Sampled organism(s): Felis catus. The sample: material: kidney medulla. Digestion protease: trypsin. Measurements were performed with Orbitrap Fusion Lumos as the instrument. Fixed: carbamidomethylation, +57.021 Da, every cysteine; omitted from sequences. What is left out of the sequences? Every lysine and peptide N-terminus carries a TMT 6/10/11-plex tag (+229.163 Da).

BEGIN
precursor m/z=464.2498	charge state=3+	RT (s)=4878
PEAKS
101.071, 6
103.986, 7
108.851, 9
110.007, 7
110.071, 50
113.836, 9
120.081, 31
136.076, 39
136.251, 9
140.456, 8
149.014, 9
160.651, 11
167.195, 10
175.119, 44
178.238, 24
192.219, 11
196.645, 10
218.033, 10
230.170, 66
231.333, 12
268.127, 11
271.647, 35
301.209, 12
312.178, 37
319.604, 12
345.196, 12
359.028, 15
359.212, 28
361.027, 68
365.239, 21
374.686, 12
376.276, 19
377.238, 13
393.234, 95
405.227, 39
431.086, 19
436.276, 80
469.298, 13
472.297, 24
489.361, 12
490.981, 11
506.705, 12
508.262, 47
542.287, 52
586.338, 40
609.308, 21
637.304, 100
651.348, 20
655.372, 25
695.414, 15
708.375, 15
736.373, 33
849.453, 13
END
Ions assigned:
y1 +R 175.119
y3 +MV 405.227
y4 +H 542.287
y4^2 271.647
y5 +L 655.372
b1 +Y 393.234
b2 +D 508.262
b3 +E 637.304
b4 +V 736.373
b5 +L 849.453
a1 365.239
a3 609.308
a4 708.375
Imm-H 110.071
Imm-Y 136.076
tag ion 230.170
Hits:
1) YDEVLHMVR (prob. 0.99)
Formula: C59[13C]4H100N15[15N]O17S | Monoisotopic mass: 1389.7278 Da | Precursor mass error: -0.1 ppm | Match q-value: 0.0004 | Protein: Coatomer subunit alpha (COPA, A0ABI7WVH3) | Protein positions: 617-625 | Protein's organism: Felis catus | Observed mass: 1389.728 Da | Order not fixed by the main ion series: M7-V8